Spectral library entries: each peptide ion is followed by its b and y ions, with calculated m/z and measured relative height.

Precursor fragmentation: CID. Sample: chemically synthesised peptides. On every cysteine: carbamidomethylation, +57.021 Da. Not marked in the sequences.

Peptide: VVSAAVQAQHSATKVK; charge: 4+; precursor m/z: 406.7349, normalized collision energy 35
147.11 1 y1
159.11 8 y4(3+)
182.79 1 y5(3+)
199.14 39 b2
238.17 1 y4(2+)
246.18 1 y2
257.49 1 y7(3+)
273.68 1 y5(2+)
286.18 2 b3
300.18 1 y8(3+)
317.20 1 y6(2+)
323.85 4 y9(3+)
357.21 2 b4
366.54 24 y10(3+)
374.28 1 y3
385.73 7 y7(2+)
399.56 3 y11(3+)
423.24 17 y12(3+)
428.25 30 b5
446.92 7 y13(3+)
449.76 9 y8(2+)
475.32 6 y4
475.93 6 y14(3+)
485.28 100 y9(2+)
493.28 1 b15(3+)
496.27 1 b10(2+)
508.95 44 y15(3+)
527.32 8 b6
546.36 1 y5
549.31 63 y10(2+)
575.30 1 b12(2+)
598.84 20 y11(2+)
625.83 5 b13(2+)
633.39 1 y6
634.36 66 y12(2+)
655.38 2 b7
669.88 6 y13(2+)
689.88 1 b14(2+)
713.39 1 y14(2+)
726.41 1 b8
739.41 1 b15(2+)
770.45 1 y7
854.47 1 b9
898.51 1 y8
969.55 1 y9

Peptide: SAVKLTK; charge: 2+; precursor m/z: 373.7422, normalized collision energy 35
147.11 14 y1
159.08 36 b2
193.62 1 b4(2+)
245.17 1 y4(2+)
248.16 9 y2
250.17 1 b5(2+)
258.14 7 b3
294.71 41 y5(2+)
330.23 28 y6(2+)
361.24 24 y3
386.24 3 b4
489.34 45 y4
499.32 8 b5
588.41 100 y5
600.37 23 b6
659.45 3 y6

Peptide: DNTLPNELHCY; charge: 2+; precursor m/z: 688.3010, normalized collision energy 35
230.08 1 b2
331.12 16 b3
342.11 3 y2
361.15 1 y5(2+)
418.17 1 y6(2+)
444.21 16 b4
479.17 9 y3
517.75 1 b9(2+)
541.26 1 b5
573.77 2 y9(2+)
592.25 6 y4
597.76 2 b10(2+)
630.79 1 y10(2+)
655.30 1 b6
721.30 3 y5
784.35 3 b7
835.34 3 y6
897.43 3 b8
932.39 100 y7
1034.49 1 b9
1045.48 13 y8
1146.52 5 y9
1194.52 1 b10

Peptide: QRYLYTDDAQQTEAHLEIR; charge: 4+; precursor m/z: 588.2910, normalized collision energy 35
175.12 2 y1
209.13 2 y3(2+)
223.13 2 y5(3+)
246.81 4 y6(3+)
281.16 4 b4(2+)
285.17 4 b2
288.20 13 y2
323.51 3 y8(3+)
334.20 4 y5(2+)
362.69 19 b5(2+)
366.20 1 y9(3+)
369.72 12 y6(2+)
408.88 13 y10(3+)
413.22 29 b6(2+)
417.25 6 y3
432.56 22 y11(3+)
434.24 12 y7(2+)
448.23 7 b3
470.90 41 y12(3+)
484.76 48 y8(2+)
509.25 32 y13(3+)
528.24 50 b8(2+)
548.79 64 y9(2+)
561.31 65 b4
563.76 55 b9(2+)
597.28 10 y15(3+)
607.61 4 b15(3+)
612.82 72 y10(2+)
627.79 39 b10(2+)
645.31 9 b16(3+)
648.34 53 y11(2+)
667.39 10 y5
688.32 12 b17(3+)
689.33 15 y17(3+)
691.82 15 b11(2+)
705.85 46 y12(2+)
724.38 31 b5
738.43 16 y6
741.37 18 y18(3+)
742.34 9 b12(2+)
763.37 100 y13(2+)
806.87 7 b13(2+)
813.89 73 y14(2+)
825.43 29 b6
842.38 3 b14(2+)
867.47 3 y7
895.42 10 y15(2+)
910.91 2 b15(2+)
940.45 5 b7
967.46 2 b16(2+)
968.52 2 y8
1031.98 1 b17(2+)
1033.49 2 y17(2+)
1055.48 1 b8
1088.52 1 b18(2+)
1096.57 1 y9
1111.55 1 y18(2+)
1126.52 1 b9
1254.57 1 b10

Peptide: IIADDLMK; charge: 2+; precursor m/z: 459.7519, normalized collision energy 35
147.11 1 y1
227.18 38 b2
253.64 1 y4(2+)
278.15 1 y2
298.21 2 b3
346.67 1 y6(2+)
391.24 1 y3
403.21 1 y7(2+)
413.24 1 b4
506.26 1 y4
528.27 1 b5
621.29 6 y5
641.35 1 b6
692.33 100 y6
772.39 1 b7
805.41 8 y7

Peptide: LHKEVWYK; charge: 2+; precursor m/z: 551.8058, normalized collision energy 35
251.15 52 b2
298.17 1 y4(2+)
304.18 1 b5(2+)
310.18 6 y2
379.25 4 b3
397.22 1 b6(2+)
426.73 2 y6(2+)
478.75 7 b7(2+)
495.26 57 y7(2+)
496.26 31 y3
508.29 8 b4
595.32 8 y4
607.36 6 b5
724.37 27 y5
793.44 8 b6
852.46 100 y6
956.50 13 b7
989.52 2 y7

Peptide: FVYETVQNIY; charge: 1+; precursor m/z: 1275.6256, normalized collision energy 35
409.21 1 y3
410.21 1 b3
537.27 2 y4
539.25 2 b4
636.34 1 y5
640.30 1 b5
737.38 1 y6
739.37 5 b6
866.43 1 y7
867.42 6 b7
981.47 11 b8
1029.49 2 y8
1094.55 100 b9
1128.56 1 y9

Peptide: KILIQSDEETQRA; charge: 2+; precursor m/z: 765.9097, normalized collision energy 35
242.19 6 b2
246.16 3 y2
342.23 1 b6(2+)
355.27 13 b3
367.18 1 y6(2+)
374.21 6 y3
468.21 17 y8(2+)
468.35 17 b4
475.26 25 y4
532.24 2 y9(2+)
579.31 8 b10(2+)
588.78 4 y10(2+)
596.41 12 b5
604.30 20 y5
645.32 3 y11(2+)
683.45 4 b6
701.86 13 y12(2+)
721.39 36 b12(2+)
733.35 64 y6
798.47 31 b7
848.37 25 y7
927.51 12 b8
935.41 99 y8
1056.56 15 b9
1063.47 100 y9
1157.60 4 b10
1176.55 71 y10
1285.66 2 b11
1289.63 73 y11
1402.72 18 y12

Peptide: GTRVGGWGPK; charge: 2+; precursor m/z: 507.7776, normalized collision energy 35
147.11 4 y1
159.08 3 b2
236.14 1 b5(2+)
244.17 33 y2
301.16 35 y6(2+)
301.19 35 y3
315.18 17 b3
386.20 9 b8(2+)
414.25 8 b4
428.74 8 y8(2+)
434.72 25 b9(2+)
471.27 8 b5
479.27 26 y9(2+)
487.27 16 y4
528.29 12 b6
544.29 10 y5
601.31 23 y6
700.38 39 y7
714.37 50 b7
771.39 100 b8
856.48 2 y8
868.44 6 b9

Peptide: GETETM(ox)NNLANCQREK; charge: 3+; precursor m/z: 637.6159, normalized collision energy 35
187.07 2 b2
276.16 1 y2
288.12 4 b3
360.68 1 y5(2+)
417.16 2 b4
417.70 5 y6(2+)
432.26 1 y3
453.22 4 y7(2+)
509.76 3 y8(2+)
518.21 3 b5
560.32 1 y4
566.78 3 y9(2+)
623.80 11 y10(2+)
665.24 2 b6
697.32 18 y11(2+)
720.35 1 y5
747.84 57 y12(2+)
779.29 1 b7
812.36 51 y13(2+)
818.35 1 b14(2+)
834.39 1 y6
862.89 100 y14(2+)
882.87 2 b15(2+)
893.33 1 b8
905.43 1 y7
927.41 1 y15(2+)
1006.41 1 b9
1077.45 1 b10
1132.55 1 y9
1191.49 1 b11

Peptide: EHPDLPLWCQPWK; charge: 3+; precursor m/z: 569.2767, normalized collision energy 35
240.10 1 b4(2+)
267.11 3 b2
279.66 2 y4(2+)
296.64 1 b5(2+)
333.19 4 y2
345.17 50 b6(2+)
359.67 24 y5(2+)
364.16 1 b3
401.71 48 b7(2+)
430.24 35 y3
452.71 75 y6(2+)
479.19 3 b4
494.75 100 b8(2+)
509.25 2 y7(2+)
557.78 20 y8(2+)
558.30 42 y4
592.27 31 b5
614.32 2 y9(2+)
638.79 53 b10(2+)
687.32 8 b11(2+)
689.33 14 b6
718.33 78 y5
720.36 19 y11(2+)
780.36 73 b12(2+)
788.89 1 y12(2+)
802.41 70 b7
904.41 70 y6
988.49 8 b8
1017.50 5 y7
1114.55 1 y8
1148.52 1 b9
1276.58 1 b10

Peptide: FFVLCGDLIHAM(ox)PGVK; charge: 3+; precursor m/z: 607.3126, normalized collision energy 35
246.18 1 y2
274.15 1 y5(2+)
295.14 17 b2
303.20 1 y3
378.20 1 y7(2+)
394.21 10 b3
400.26 1 y4
434.74 1 y8(2+)
491.28 2 y9(2+)
507.30 3 b4
547.29 1 y5
548.79 1 y10(2+)
577.31 11 y11(2+)
601.80 1 b10(2+)
618.33 1 y6
637.32 1 b11(2+)
657.32 32 y12(2+)
667.33 2 b5
710.84 1 b12(2+)
713.86 60 y13(2+)
724.35 1 b6
755.39 2 y7
759.37 1 b13(2+)
763.40 100 y14(2+)
787.88 1 b14(2+)
836.93 5 y15(2+)
837.41 5 b15(2+)
839.38 1 b7
868.47 1 y8
952.46 1 b8
981.55 1 y9
1065.54 1 b9
1096.58 1 y10
1153.60 1 y11